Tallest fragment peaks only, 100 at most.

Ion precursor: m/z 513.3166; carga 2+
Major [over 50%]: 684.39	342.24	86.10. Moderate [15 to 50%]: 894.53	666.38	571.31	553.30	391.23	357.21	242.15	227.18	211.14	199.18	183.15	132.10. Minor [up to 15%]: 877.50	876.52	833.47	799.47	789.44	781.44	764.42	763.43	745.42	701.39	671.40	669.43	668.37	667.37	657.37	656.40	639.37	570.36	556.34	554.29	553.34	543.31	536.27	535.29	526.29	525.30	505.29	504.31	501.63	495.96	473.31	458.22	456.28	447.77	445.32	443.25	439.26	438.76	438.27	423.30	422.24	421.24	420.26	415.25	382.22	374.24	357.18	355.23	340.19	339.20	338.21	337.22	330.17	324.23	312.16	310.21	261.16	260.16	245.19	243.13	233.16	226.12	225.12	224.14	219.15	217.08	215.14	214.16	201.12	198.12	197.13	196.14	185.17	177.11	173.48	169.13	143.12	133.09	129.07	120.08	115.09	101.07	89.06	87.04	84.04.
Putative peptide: QLITDIPLL - near certain
Modified residues: none | Source protein: Dymeclin (DYM, Q7RTS9) | Position in protein: 157-165 | Taxon: Homo sapiens | Neutral mass: 1024.619 Da | Stretches of unproven order: Q1-L2
Peak annotations:
y1: 132.10
y2: 245.19
y3: 342.24
y6: 671.40
b2: 242.15
b3: 355.23
b4: 456.28
b5: 571.31
b6: 684.39
b7: 781.44
b8: 894.53
y3-H2O: 324.23
b2-H2O: 224.14
b2-NH3: 225.12
b3-H2O: 337.22
b3-NH3: 338.21
b4-H2O: 438.27
b4-NH3: 439.26
b5-H2O: 553.30
b5-NH3: 554.29
b6-H2O: 666.38
b7-H2O: 763.43
b7-NH3: 764.42
b8-H2O: 876.52
b8-NH3: 877.50
a1: 101.07
a2: 214.16
a5: 543.31
a6: 656.40
parent-H2O++: 504.31
IP-CO internal: 183.15
IT-H2O internal: 197.13
IP internal: 211.14
IT internal: 215.14
TD internal: 217.08
ITD-H2O internal: 312.16
ITD internal: 330.17
LITD internal: 443.25
imm(Q-NH3): 84.04
imm(L/I): 86.10
Probably mixed in: IIFVPVPQL, 2+, precursor 513.32. Ions: b2 227.18, y2 260.16, y3 357.21, b3 374.24, b4 473.31, y5 553.34, b5 570.36, b6 669.43, y7 799.47

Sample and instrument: The material is from Homo sapiens. Recorded for this sample: run type: fraction series; strain: SK-N-MC expressing HLA-A*02:01; material: cells; health: Ewing sarcoma; treatment: interferon gamma; dose: 100 IU/mL; time: 24 h; extract: HLA class I peptides (bb7.2 immunoprecipitation); fraction: 10. Enzyme: none (no digestion step). Spectra from Orbitrap Fusion, fragmentation method HCD.